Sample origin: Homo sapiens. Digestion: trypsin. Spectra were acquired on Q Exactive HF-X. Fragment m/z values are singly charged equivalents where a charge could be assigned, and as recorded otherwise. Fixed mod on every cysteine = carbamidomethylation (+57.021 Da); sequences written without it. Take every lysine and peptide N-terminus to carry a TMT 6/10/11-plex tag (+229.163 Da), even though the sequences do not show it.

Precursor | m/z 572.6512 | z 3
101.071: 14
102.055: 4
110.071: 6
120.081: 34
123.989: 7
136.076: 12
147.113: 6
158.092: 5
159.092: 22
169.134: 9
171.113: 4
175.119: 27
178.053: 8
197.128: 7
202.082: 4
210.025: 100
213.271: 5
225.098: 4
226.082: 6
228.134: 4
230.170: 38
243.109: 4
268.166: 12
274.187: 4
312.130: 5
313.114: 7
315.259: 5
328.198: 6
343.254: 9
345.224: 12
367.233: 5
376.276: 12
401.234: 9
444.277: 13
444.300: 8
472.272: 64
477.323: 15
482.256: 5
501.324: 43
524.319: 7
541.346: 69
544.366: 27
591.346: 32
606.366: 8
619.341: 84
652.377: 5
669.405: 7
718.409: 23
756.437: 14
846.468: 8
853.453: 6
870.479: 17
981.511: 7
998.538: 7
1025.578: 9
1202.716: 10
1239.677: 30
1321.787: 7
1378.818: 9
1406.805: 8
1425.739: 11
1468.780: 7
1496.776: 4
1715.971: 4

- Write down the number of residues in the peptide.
  Peptide length = 15 residues.

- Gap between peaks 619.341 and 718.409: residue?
  Peak-to-peak difference 99.068; matches valine (V), residue mass 99.068.

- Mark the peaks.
  y1 +R (175.119) | y2 +V (274.187) | y3 +A (345.224) | y5 +PV (541.346) | y6 +Q (669.405) | y7 +S (756.437) | y8 +N (870.479) | y9 +Q (998.538) | b3 +GGG (401.234) | b4 +A (472.272) | b5 +F (619.341) | b6 +V (718.409) | b7 +Q (846.468) | y1-NH3 (158.092) | y3-NH3 (328.198) | y5-NH3 (524.319) | y6-NH3 (652.377) | y8-NH3 (853.453) | y9-NH3 (981.511) | b13-NH3 (1425.739) | a4 (444.277) | a5 (591.346) | int PV-CO (169.134) | int VA (171.113) | int PV (197.128) | int NS (202.082) | int VQ (228.134) | int QN (243.109) | int PVA (268.166) | int PVAV (367.233) | imm Q (101.071) | imm F (120.081) | intact tag (230.170)

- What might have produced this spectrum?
  1. GGGAFVQNSQPVAVR | near certain, 99%